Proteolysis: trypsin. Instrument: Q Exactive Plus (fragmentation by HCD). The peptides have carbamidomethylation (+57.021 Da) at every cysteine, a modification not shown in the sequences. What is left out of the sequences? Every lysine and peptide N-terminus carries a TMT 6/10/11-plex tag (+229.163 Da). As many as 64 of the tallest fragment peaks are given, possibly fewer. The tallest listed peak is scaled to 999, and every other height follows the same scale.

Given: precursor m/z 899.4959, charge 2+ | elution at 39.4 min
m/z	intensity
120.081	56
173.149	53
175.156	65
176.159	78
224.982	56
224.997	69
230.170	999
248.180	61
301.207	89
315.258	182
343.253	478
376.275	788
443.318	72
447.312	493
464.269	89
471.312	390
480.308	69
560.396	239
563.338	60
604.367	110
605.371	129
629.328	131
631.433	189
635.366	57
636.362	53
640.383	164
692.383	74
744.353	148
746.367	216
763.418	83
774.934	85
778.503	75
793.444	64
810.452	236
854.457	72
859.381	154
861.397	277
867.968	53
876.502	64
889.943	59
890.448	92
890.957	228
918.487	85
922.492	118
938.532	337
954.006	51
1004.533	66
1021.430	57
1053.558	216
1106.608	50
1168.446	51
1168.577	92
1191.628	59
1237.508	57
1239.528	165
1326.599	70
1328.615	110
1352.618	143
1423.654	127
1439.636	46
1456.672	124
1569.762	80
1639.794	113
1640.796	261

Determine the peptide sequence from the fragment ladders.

Precursor (2+) at m/z 899.4959: neutral mass 1796.977 Da.

y ions in order from the C-terminus, measured from water plus a proton (19.018):
y1 376.275: +357.257 = K(+229.16)
y(n) 793.444: +417.169 = an open gap
y(n) 922.492: +129.048 = E
y(n) 1106.608: +184.116 = a gap that fits A + L/I (order open)
MH+ exceeds the last y ion by 691.38, corresponding to an open gap

b series, read from the N-terminus, beginning at a proton (1.007):
b1 301.207: +300.200 = A with the terminal +229.16
b2 464.269: +163.062 = Y
b3 563.338: +99.069 = V
b4 692.383: +129.045 = E
b5 763.418: +71.035 = A
b6 876.502: +113.084 = L/I

The steps fix AYVEALE{417.169}K, where a mass stands for residues that they leave open. Read L as L or I.

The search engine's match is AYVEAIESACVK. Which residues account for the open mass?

The gap of 417.169 is SAC[Carbamidomethyl]V, calculated 417.168.
Whole peptide: calculated 1796.975 Da, measured 1796.977.

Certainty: 0.99
Peak annotations: 230.170 -> tag ion, 301.207 -> b(1), 376.275 -> y(1), 464.269 -> b(2), 563.338 -> b(3), 692.383 -> b(4), 763.418 -> b(5), 793.444 -> y(5), 876.502 -> b(6), 922.492 -> y(6), 1106.608 -> y(8)
Likely co-fragmented peptide: LQCDDCFALAK, charge 2, m/z 899.97; its peaks: 447.312 -> y(2), 471.312 -> b(2), 560.396 -> y(3), 631.433 -> y(4), 746.367 -> b(4), 778.503 -> y(5), 861.397 -> b(5), 938.532 -> y(6), 1021.430 -> b(6), 1053.558 -> y(7), 1239.528 -> b(8), 1328.615 -> y(9), 1352.618 -> b(9), 1423.654 -> b(10), 1456.672 -> y(10)